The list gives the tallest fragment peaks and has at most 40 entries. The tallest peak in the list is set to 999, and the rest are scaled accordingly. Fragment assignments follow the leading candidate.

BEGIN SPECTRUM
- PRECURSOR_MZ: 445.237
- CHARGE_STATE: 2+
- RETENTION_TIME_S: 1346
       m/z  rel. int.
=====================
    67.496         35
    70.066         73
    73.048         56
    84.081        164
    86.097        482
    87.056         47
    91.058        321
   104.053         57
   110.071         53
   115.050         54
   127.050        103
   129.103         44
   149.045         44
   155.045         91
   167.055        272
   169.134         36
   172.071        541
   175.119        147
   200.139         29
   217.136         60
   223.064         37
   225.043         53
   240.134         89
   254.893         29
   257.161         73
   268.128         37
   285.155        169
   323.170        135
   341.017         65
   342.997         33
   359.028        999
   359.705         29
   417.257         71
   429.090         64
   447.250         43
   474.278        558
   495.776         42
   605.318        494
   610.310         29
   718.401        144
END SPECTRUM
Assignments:
ion	m/z
y_1	175.119
y_2	417.257
y_3	474.278
y_4	605.318
y_5	718.401
y_5++	359.705
b_2	172.071
b_3	285.155
b_2-NH3	155.045
b_3-NH3	268.128
a_3	257.161
L/I immonium	86.097
N immonium	87.056
M immonium	104.053
Suggested sequence: GNLMGK(+114.04)R
Est. probability: 98%
Elemental formula: C35H64N14O11S; Calculated monoisotopic mass: 888.4600 Da; Bond coverage: 5 of 6; Protein: DNA-directed RNA polymerase II subunit RPB1 (Polr2a, P08775); Location: 352-358; Organism: Mus musculus; Observed mass: 888.459 Da; Order not shown by the fragments: G1-N2

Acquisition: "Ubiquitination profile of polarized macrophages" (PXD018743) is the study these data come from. Material from Mus musculus was analysed. The sample: material: macrophages; treatment: lipopolysaccharide; extract: K-ε-GG ubiquitin remnant peptide enrichment. Digestion was done with trypsin. Mass spectrometer Q Exactive, fragmentation HCD.